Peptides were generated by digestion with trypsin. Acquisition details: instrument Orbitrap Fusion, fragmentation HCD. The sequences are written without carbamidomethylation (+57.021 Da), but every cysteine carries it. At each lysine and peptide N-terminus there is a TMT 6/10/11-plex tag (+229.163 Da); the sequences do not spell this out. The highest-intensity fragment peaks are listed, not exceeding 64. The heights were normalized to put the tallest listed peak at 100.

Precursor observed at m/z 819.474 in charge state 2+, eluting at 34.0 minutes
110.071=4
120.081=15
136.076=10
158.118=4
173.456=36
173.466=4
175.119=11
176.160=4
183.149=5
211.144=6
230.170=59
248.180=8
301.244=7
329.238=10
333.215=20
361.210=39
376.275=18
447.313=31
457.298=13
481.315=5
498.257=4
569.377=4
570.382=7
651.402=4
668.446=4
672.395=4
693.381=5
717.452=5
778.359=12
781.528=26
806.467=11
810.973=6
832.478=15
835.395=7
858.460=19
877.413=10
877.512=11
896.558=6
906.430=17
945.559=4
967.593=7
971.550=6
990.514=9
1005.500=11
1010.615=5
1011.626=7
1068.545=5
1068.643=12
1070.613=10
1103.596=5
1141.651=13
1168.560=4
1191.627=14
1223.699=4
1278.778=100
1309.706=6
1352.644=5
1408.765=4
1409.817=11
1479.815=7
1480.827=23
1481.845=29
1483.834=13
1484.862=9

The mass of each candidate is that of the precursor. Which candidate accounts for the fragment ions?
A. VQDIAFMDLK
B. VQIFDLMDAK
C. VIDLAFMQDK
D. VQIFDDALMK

B
The number of matched b and y ions is 4 for A, 12 for B, 3 for C and 9 for D.

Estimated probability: 99%
Peak annotations: 230.170 [tag ion], 447.313 [y2], 376.275 [y1], 120.081 [F immonium], 832.478 [b5], 1191.627 [b8], 457.298 [b2], 806.467 [y5], 329.238 [b1], 301.244 [a1], 570.382 [b3], 1309.706 [y9], 717.452 [b4], 693.381 [y4], 945.559 [b6]
Probably co-isolated: MPITADLVAPILR (2+, m/z 820.00): 175.119 [y1], 569.377 [y5], 668.446 [y6], 672.395 [b4], 781.528 [y7], 858.460 [b6], 896.558 [y8], 967.593 [y9], 971.550 [b7], 1068.643 [y10], 1070.613 [b8], 1141.651 [b9], 1278.778 [y12]